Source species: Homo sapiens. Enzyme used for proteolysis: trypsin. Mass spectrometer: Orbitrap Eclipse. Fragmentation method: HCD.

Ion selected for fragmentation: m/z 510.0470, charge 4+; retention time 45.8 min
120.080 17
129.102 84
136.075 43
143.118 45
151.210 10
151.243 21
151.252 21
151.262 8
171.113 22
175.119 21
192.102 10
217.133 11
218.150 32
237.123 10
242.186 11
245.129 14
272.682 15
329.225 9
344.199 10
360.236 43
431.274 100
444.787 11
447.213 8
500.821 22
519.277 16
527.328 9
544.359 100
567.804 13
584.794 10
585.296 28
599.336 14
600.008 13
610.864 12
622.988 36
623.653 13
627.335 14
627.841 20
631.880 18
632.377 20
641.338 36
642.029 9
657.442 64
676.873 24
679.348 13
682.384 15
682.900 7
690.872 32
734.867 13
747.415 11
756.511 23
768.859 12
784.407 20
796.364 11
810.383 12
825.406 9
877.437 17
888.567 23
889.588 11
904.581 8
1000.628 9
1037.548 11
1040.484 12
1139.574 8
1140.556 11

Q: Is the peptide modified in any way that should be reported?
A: No, there is none to report.

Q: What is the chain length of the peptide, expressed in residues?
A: Length: 18 residues.

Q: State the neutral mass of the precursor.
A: The expression (m/z − 1.00728) × 4 evaluates to 2036.159 Da.

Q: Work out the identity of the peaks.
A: y5 (544.359), y4 (431.274), y6 (657.442), Y immonium (136.075), y3 (360.236), b11(2+) (641.338), b12(2+) (690.872), y7 (756.511), y9(2+) (500.821), y1 (175.119), F immonium (120.080), b9(2+) (519.277), y5(2+) (272.682), int(PF) (245.129), y16(3+) (599.336), b10(2+) (567.804), y11(2+) (610.864), b2 (242.186), b9 (1037.548), int(PF-CO) (217.133), b13(2+) (747.415), int(PFV) (344.199), y17(3+) (642.029), y6(2+) (329.225), y5-NH3 (527.328), y9 (1000.628)

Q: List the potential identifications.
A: LKDANKFGYPFVIIAGKR [0.99]

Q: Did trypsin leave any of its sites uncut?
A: 3, namely after K2, K6 and K17.

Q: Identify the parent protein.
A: Probable proline--tRNA ligase, mitochondrial (PARS2, Q7L3T8), residues 422 to 439.